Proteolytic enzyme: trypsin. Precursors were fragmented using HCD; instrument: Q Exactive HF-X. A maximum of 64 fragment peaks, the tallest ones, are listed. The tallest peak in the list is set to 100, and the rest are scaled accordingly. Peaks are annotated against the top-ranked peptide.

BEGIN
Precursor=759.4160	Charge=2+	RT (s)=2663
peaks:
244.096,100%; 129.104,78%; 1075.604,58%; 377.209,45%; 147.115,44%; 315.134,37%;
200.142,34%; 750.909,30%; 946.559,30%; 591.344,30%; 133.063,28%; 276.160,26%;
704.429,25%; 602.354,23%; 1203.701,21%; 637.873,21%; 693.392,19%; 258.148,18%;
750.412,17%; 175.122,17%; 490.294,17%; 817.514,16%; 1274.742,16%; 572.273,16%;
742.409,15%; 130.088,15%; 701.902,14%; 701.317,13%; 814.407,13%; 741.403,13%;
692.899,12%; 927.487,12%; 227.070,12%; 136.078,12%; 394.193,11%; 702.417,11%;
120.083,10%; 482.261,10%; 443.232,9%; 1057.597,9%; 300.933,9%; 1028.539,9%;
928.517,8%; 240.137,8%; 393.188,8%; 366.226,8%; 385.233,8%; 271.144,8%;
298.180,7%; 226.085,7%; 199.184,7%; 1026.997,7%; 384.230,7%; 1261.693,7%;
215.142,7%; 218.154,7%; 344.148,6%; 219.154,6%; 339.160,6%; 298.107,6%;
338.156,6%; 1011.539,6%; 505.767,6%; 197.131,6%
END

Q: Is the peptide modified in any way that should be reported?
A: Modifications to report: none.

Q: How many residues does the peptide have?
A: Peptide length = 13 residues.

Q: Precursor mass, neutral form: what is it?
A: 1516.817 Da, which is the difference m/z − 1.00728 multiplied by 2.

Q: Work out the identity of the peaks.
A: 147.115 -> y1 | 276.160 -> y2 | 377.209 -> y3 | 490.294 -> y4 | 591.344 -> y5 | 704.429 -> y6 | 817.514 -> y7 | 946.559 -> y8 | 1075.604 -> y9 | 1203.701 -> y10 | 602.354 -> y10^2 | 1274.742 -> y11 | 637.873 -> y11^2 | 701.902 -> y12^2 | 244.096 -> b2 | 315.134 -> b3 | 443.232 -> b4 | 572.273 -> b5 | 701.317 -> b6 | 814.407 -> b7 | 927.487 -> b8 | 1028.539 -> b9 | 129.104 -> y1-H2O | 130.088 -> y1-NH3 | 258.148 -> y2-H2O | 1057.597 -> y9-H2O | 692.899 -> y12-H2O^2 | 693.392 -> y12-NH3^2 | 226.085 -> b2-H2O | 227.070 -> b2-NH3 | 298.107 -> b3-NH3 | 505.767 -> b9-H2O^2 | 750.412 -> precursor-H2O^2 | 750.909 -> precursor-NH3^2 | 197.131 -> LT-H2O internal | 200.142 -> AK internal | 215.142 -> LT internal

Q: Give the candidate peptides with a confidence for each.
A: {"DQAKEEILTLTEK": "secure, 99%"}